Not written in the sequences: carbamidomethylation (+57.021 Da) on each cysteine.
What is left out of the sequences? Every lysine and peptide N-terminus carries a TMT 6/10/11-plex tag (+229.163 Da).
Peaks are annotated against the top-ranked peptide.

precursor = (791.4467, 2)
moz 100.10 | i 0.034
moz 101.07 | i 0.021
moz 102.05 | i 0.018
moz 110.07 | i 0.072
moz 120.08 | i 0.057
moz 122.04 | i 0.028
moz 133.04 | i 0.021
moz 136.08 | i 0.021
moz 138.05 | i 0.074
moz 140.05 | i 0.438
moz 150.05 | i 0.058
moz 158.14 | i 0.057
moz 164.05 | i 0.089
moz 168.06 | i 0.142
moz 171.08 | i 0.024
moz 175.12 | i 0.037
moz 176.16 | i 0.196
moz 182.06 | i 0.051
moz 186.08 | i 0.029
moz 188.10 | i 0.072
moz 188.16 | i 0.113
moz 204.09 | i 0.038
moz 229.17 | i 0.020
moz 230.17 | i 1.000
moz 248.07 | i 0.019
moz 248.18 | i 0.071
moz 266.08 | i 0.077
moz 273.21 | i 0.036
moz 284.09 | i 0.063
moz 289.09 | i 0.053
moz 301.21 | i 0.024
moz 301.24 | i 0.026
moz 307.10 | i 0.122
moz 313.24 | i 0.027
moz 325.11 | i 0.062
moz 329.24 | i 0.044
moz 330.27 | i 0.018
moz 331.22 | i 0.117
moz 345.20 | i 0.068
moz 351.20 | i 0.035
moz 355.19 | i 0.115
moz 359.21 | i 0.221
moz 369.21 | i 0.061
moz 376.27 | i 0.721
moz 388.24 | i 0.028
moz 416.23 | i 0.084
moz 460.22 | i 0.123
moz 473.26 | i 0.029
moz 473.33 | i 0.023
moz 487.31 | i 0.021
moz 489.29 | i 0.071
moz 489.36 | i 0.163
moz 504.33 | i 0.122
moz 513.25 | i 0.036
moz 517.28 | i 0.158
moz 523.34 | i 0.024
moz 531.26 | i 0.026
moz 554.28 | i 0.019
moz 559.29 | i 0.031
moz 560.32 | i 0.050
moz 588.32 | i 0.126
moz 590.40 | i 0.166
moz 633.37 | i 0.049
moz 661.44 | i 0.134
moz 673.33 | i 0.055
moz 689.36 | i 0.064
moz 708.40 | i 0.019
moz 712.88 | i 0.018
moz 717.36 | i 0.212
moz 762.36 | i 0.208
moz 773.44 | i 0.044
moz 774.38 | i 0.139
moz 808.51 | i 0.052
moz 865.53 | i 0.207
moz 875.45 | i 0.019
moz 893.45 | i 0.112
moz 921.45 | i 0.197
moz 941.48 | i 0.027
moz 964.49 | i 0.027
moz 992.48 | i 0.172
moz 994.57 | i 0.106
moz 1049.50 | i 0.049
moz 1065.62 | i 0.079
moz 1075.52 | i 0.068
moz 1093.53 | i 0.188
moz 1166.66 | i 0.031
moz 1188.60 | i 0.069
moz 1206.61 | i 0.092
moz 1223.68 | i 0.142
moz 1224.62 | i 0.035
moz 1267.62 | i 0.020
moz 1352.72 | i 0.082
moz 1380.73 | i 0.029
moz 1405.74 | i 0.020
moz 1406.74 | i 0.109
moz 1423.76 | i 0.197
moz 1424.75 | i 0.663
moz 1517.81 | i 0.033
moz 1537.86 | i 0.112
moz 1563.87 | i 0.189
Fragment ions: [(376.27, "y1 +K"), (489.36, "y2 +I"), (590.40, "y3 +T"), (661.44, "y4 +A"), (808.51, "y5 +F"), (865.53, "y6 +G"), (994.57, "y7 +E"), (1166.66, "y9 +TA"), (1223.68, "y10 +G"), (359.21, "b1 +E"), (416.23, "b2 +G"), (517.28, "b3 +T"), (588.32, "b4 +A"), (717.36, "b5 +E"), (774.38, "b6 +G"), (921.45, "b7 +F"), (992.48, "b8 +A"), (1093.53, "b9 +T"), (1206.61, "b10 +I"), (1075.52, "b9-H2O"), (1188.60, "b10-H2O"), (331.22, "a1"), (388.24, "a2"), (489.29, "a3"), (560.32, "a4"), (689.36, "a5"), (893.45, "a7"), (964.49, "a8"), (102.05, "imm(E)"), (120.08, "imm(F)"), (230.17, "cleaved tag")]
Matches:
1) EGTAEGFATIK, 0.99
Chemical formula: C65[13C]8H118N14[15N]2O22
Monoisotopic mass: 1580.8816 Da
Precursor mass error: -1.7 ppm
Intensity explained: 50%

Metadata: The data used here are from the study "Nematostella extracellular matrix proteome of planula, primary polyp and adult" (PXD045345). The sample under study is from Nematostella vectensis. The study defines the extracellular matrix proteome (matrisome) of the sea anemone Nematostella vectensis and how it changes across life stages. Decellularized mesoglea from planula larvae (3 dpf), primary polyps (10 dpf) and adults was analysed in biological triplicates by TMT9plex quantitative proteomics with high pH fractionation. Sample conditions: material: decellularized mesoglea (extracellular matrix). Peptides were produced with trypsin as the protease. Instrument used: Q Exactive.